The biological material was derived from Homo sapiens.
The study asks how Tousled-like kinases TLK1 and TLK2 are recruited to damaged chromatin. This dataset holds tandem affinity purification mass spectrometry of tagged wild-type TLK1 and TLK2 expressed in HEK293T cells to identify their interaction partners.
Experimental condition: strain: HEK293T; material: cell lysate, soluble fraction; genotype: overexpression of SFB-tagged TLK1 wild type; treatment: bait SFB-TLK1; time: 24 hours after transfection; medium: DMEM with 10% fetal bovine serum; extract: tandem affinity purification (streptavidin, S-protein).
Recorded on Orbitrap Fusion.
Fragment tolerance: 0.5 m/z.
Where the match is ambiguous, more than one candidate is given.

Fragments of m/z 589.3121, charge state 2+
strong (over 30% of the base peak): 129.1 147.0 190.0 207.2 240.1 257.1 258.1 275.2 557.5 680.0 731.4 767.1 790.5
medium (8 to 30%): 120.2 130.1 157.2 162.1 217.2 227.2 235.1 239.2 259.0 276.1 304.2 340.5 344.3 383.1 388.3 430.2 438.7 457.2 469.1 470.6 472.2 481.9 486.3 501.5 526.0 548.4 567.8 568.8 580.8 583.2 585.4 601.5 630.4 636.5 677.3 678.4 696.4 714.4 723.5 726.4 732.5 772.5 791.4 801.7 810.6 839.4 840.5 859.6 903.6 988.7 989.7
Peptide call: HKLMS(ph)LIQK
Estimated probability: 90%
Lower-ranked matches: NIT(ph)MHLLKK, probability 10%
Theoretical neutral mass: 1176.6090 Da | Precursor error: +0.5 ppm | Residues whose order the peaks leave open: H1-S5
Peak annotations (top candidate):
129.1	y1-H2O
147.0	y1
257.1	y2-H2O
275.2	y2
388.3	y3
501.5	y4
677.3	b5
678.4	b5 isotope
772.5	b6-H2O
790.5	b6
791.4	b6 isotope
903.6	b7